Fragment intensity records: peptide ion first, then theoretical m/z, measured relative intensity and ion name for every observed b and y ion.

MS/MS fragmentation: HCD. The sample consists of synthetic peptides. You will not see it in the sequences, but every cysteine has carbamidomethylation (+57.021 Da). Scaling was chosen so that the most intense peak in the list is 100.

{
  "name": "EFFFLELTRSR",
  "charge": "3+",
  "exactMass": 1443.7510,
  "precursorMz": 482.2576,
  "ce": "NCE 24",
  "Mz": [260.154,277.118,316.696,381.217,437.759,511.293,584.827,658.362],
  "intensity": [1.0,5.0,5.0,26.0,78.0,100.0,77.0,3.0],
  "ion": ["y4(2+)","b2","y5(2+)","y6(2+)","y7(2+)","y8(2+)","y9(2+)","y10(2+)"]
}

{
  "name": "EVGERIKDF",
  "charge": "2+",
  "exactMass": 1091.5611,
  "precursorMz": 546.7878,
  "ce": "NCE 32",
  "Mz": [166.086,229.118,281.113,409.208,464.248,482.267,678.393,812.462,864.457,927.489],
  "intensity": [28.7,16.0,25.5,7.4,30.9,16.0,9.6,25.5,100.0,17.0],
  "ion": ["y1","b2","y2","y3","b8(2+)","y8(2+)","y5","b7","y7","b8"]
}

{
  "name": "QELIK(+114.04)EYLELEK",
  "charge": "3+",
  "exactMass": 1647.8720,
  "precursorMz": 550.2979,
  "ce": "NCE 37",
  "Mz": [147.113,258.108,276.155,371.193,389.239,484.277,518.282,631.366,794.429,923.472,1165.610],
  "intensity": [62.0,25.0,48.0,36.0,77.0,14.0,68.0,100.0,52.0,34.0,9.0],
  "ion": ["y1","b2","y2","b3","y3","b4","y4","y5","y6","y7","y8"]
}

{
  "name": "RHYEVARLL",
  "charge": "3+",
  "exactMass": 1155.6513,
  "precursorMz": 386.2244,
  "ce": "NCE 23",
  "Mz": [132.102,147.587,229.119,245.186,286.200,293.640,294.167,343.174,378.693,401.287,432.253,456.744,457.231,472.324,500.782,513.286,571.393,586.273,685.342,700.435,863.499],
  "intensity": [6.0,12.0,21.0,2.0,5.0,79.0,59.0,13.0,1.0,9.0,8.0,5.0,19.0,80.0,1.0,4.0,100.0,37.0,2.0,40.0,8.0],
  "ion": ["y1","b2(2+)","b3(2+)","y2","y5(2+)","b4(2+)","b2","b5(2+)","b6(2+)","y3","y7(2+)","b7(2+)","b3","y4","y8(2+)","b8(2+)","y5","b4","b5","y6","y7"]
}

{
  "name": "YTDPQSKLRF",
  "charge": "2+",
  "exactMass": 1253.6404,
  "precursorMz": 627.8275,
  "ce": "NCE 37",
  "Mz": [166.086,265.118,322.187,380.145,389.732,435.271,438.259,495.772,546.296,563.366,650.398,778.457,875.510,990.537,1091.584],
  "intensity": [1.0,5.0,4.0,3.0,3.0,6.0,62.0,5.0,2.0,8.0,41.0,22.0,100.0,19.0,6.0],
  "ion": ["y1","b2","y2","b3","y6(2+)","y3","y7(2+)","y8(2+)","y9(2+)","y4","y5","y6","y7","y8","y9"]
}

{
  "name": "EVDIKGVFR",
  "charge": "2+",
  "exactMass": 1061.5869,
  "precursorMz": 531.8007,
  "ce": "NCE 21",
  "Mz": [175.119,229.118,322.187,344.145,360.232,417.745,457.229,467.279,478.277,585.324,606.372,719.456,834.483],
  "intensity": [4.0,23.0,6.0,60.0,42.0,94.0,39.0,61.0,100.0,7.0,95.0,55.0,61.0],
  "ion": ["y1","b2","y2","b3","y6(2+)","y7(2+)","b4","y8(2+)","y4","b5","y5","y6","y7"]
}

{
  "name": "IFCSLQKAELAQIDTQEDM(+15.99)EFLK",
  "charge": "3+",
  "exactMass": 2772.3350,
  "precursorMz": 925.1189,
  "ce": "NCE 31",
  "Mz": [147.113,260.197,261.160,407.265,421.190,439.234,474.752,508.222,536.308,539.273,578.763,595.816,621.307,631.334,636.277,683.343,695.363,749.365,751.905,798.370,877.460,927.413,948.497,1055.471,1077.540,1156.519,1190.624,1257.580,1261.661,1271.546,1384.630,1389.719,1512.689,1583.726,1617.830],
  "intensity": [34.0,25.0,52.0,29.0,34.0,6.0,8.0,17.0,17.0,35.0,8.0,19.0,15.0,19.0,7.0,30.0,14.0,29.0,5.0,42.0,5.0,61.0,27.0,24.0,79.0,45.0,30.0,12.0,32.0,100.0,41.0,22.0,9.0,4.0,4.0],
  "ion": ["y1","y2","b2","y3","b3","b7(2+)","b8(2+)","b4","y4","b9(2+)","y9(2+)","b10(2+)","b5","b11(2+)","y10(2+)","y5","b12(2+)","b6","b13(2+)","y6","b7","y7","b8","y8","b9","y9","b10","b21(2+)","b11","y10","y11","b12","y12","y13","b14"]
}